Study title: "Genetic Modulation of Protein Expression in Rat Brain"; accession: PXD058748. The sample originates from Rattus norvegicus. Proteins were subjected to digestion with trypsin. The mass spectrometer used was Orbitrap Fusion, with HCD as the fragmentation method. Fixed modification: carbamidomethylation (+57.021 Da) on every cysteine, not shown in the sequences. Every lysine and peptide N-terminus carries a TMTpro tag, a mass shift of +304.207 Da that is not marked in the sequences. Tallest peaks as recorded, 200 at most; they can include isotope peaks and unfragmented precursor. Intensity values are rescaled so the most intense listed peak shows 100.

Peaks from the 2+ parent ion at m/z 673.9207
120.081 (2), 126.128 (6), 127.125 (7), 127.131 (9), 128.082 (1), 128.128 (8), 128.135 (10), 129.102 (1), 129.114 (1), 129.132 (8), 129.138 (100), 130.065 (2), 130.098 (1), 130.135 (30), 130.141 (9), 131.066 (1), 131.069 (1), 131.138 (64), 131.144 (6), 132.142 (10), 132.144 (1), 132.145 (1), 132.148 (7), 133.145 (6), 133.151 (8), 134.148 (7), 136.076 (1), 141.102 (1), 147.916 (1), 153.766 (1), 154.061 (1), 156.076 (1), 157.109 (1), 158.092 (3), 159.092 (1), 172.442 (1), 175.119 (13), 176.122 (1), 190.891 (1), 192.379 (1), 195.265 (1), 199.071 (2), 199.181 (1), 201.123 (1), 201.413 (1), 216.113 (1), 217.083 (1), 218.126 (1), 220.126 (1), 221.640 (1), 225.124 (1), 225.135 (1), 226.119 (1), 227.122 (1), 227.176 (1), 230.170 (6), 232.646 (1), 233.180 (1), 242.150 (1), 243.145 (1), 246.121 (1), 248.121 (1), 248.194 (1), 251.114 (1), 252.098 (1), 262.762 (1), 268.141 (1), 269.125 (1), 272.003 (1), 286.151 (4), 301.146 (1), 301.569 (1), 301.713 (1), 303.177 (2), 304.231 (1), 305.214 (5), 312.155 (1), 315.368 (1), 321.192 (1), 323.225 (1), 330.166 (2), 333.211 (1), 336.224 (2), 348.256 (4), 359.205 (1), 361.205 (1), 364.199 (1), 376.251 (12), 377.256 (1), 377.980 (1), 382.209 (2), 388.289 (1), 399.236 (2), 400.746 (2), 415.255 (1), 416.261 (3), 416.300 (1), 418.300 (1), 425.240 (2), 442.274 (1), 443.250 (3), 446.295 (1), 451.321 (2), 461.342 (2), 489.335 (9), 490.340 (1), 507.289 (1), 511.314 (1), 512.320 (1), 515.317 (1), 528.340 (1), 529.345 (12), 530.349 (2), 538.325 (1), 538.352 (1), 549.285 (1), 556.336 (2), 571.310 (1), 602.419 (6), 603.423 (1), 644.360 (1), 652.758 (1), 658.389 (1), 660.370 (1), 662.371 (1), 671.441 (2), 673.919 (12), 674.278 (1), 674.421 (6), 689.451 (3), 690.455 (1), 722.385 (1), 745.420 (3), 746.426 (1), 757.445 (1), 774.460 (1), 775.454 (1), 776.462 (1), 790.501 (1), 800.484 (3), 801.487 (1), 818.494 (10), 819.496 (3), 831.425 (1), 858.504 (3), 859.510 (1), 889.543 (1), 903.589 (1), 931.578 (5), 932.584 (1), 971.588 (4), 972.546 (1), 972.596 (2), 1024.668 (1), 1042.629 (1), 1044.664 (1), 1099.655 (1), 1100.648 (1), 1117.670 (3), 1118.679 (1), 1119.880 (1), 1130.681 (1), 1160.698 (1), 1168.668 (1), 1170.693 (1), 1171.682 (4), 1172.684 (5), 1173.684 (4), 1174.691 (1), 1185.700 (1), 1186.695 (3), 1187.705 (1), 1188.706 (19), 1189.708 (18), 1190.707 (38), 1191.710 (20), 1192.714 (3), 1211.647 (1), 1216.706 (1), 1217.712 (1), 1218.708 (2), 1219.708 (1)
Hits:
1. AILSELLQR - 99%
Mods: only the fixed ones | Formula: C54[13C]7H108N14[15N]2O17 | Calculated mass: 1345.8254 Da | Precursor mass error: +1.1 ppm | Matched intensity: 69% | Bonds covered: 8 of 8 | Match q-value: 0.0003 | Protein: Kalirin (Kalrn, P97924) | Protein positions: 1076-1084 | Organism: Rattus norvegicus
Peak assignments: reporter at 126.128 | reporter at 127.125 | reporter at 127.131 | reporter at 128.128 | reporter at 128.135 | imm R at 129.114 | reporter at 129.132 | reporter at 129.138 | reporter at 130.135 | reporter at 130.141 | reporter at 131.138 | reporter at 131.144 | reporter at 132.142 | reporter at 132.144 | reporter at 132.145 | reporter at 132.148 | reporter at 133.145 | reporter at 133.151 | reporter at 134.148 | y1-H2O at 157.109 | y1-NH3 at 158.092 | y1 at 175.119 | y1 iso1 at 176.122 | internal SE-H2O at 199.071 | internal IL-CO at 199.181 | internal LS at 201.123 | internal SE at 217.083 | internal IL at 227.176 | internal LQ at 242.150 | y2-NH3 at 286.151 | y2 at 303.177 | whole tag at 305.214 | internal LSE-H2O at 312.155 | internal LSE at 330.166 | a1 at 348.256 | b1 at 376.251 | b1 iso1 at 377.256 | y3-NH3 at 399.236 | y3 at 416.261 | internal ILSE at 443.250 | a2 at 461.342 | b2 at 489.335 | b2 iso1 at 490.340 | y4-NH3 at 512.320 | y4 at 529.345 | y4 iso1 at 530.349 | b3 at 602.419 | b3 iso1 at 603.423 | y5 at 658.389 | b4-H2O at 671.441 | precursor++ at 673.919 | precursor++ iso1 at 674.421 | b4 at 689.451 | b4 iso1 at 690.455 | y6 at 745.420 | y6 iso1 at 746.426 | a5 at 790.501 | b5-H2O at 800.484 | b5-H2O iso1 at 801.487 | b5 at 818.494 | b5 iso1 at 819.496 | y7 at 858.504 | y7 iso1 at 859.510 | a6 at 903.589 | b6 at 931.578 | b6 iso1 at 932.584 | y8 at 971.588 | y8 iso1 at 972.596 | b7 at 1044.664